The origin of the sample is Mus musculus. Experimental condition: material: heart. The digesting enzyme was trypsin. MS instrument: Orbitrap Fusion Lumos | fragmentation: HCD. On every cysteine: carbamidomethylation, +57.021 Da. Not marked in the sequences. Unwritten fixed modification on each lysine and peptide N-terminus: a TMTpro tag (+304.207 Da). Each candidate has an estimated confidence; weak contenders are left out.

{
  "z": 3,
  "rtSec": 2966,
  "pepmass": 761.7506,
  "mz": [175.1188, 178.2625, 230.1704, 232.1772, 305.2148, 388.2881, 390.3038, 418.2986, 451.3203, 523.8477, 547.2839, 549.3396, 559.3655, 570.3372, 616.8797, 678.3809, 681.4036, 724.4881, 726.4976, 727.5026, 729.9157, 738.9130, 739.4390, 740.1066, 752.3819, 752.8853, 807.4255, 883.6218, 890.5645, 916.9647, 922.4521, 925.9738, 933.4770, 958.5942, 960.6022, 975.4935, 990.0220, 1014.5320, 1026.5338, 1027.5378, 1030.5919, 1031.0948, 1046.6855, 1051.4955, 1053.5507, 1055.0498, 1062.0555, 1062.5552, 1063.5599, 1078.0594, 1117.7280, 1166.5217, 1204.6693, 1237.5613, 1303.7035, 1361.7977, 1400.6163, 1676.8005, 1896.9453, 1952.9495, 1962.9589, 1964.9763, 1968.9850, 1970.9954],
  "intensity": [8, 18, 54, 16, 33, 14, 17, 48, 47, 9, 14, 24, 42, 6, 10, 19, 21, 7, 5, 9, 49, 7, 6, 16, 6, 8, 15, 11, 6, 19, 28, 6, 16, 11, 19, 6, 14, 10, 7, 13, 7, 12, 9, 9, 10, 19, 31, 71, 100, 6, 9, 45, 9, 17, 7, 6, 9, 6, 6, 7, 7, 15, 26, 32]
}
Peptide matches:
1. LMEEDEDAYKK (high)
Elemental formula: C82[13C]21H166N16[15N]6O32S | Calculated mass: 2282.2286 Da | Error: +0.6 ppm | Share of listed intensity explained: 44% | Backbone bonds with an ion: 10 of 10 | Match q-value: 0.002 | Protein: Large ribosomal subunit protein uL18 (Rpl5, P47962) | Protein positions: 211-221 | Species: Mus musculus | Measured neutral mass: 2282.230 Da | Specificity: one end was not made by the enzyme | Stretches of unproven order: none
Interpreted peaks:
305.2148,whole tag
390.3038,a1
418.2986,b1
451.3203,y1
523.8477,y3^2
549.3396,b2
559.3655,y4^2
616.8797,y5^2
678.3809,b3
681.4036,y6^2
729.9157,y7-18^2
738.9130,y7^2
807.4255,b4
883.6218,y2
916.9647,b10^2
922.4521,b5
933.4770,y10^2
1046.6855,y3
1051.4955,b6
1117.7280,y4
1166.5217,b7
1237.5613,b8
1361.7977,y6
1400.6163,b9